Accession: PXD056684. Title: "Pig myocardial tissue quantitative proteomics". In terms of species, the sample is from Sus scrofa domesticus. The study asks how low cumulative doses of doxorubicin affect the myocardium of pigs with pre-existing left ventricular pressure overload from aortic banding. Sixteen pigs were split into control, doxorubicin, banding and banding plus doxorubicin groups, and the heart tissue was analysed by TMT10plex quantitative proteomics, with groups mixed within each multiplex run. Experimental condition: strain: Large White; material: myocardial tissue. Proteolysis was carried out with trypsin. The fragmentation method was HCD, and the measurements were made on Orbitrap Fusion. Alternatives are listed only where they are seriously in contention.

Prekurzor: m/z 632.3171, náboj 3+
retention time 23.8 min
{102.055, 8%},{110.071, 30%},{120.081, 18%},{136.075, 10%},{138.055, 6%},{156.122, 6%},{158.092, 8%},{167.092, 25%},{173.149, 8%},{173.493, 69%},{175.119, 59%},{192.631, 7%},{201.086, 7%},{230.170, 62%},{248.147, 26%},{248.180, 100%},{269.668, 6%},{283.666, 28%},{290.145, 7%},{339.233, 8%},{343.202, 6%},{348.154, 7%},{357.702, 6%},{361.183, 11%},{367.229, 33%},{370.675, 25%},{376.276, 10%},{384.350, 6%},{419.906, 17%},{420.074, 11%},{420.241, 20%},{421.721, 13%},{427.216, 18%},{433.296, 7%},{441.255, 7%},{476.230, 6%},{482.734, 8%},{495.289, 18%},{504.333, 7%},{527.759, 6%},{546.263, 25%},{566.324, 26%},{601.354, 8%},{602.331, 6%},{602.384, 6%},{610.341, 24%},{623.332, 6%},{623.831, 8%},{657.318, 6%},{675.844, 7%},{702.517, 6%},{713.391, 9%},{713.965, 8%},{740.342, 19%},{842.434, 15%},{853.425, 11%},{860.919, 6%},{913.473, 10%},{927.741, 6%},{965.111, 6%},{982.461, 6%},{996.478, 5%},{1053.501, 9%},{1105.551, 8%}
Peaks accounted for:
m/z 230.17: tag ion
m/z 175.12: y1
m/z 367.23: b1
m/z 110.07: Imm-H
m/z 283.67: b3++
m/z 566.32: b3
m/z 248.15: b2++
m/z 370.68: y6++
m/z 546.26: y5
m/z 740.34: y6
m/z 495.29: b2
m/z 120.08: Imm-F
m/z 427.22: y7++
m/z 842.43: b5
m/z 421.72: b5++
m/z 853.43: y7
m/z 361.18: y3
m/z 913.47: b6
m/z 713.39: b4
m/z 1053.50: y9
m/z 482.73: y8-H2O++
m/z 102.06: Imm-E
m/z 158.09: y1-NH3
m/z 339.23: a1
m/z 290.15: y2
m/z 201.09: internal EA
m/z 348.15: internal AFE
m/z 860.92: b13++
m/z 982.46: y8
Best match: (tmt)-HQAFEAELH(cam)ANADR
Match confidence: high, 90%
Mods: a TMT 6/10/11-plex tag on the N-terminus and carbamidomethylation on H9 | Formula: C78[13C]4H124N25[15N]O26 | Calculated monoisotopic mass: 1893.9285 Da | Protein match: Spectrin alpha chain, non-erythrocytic 1 (SPTAN1, A0A0B8RZ36) | Protein's organism: Sus scrofa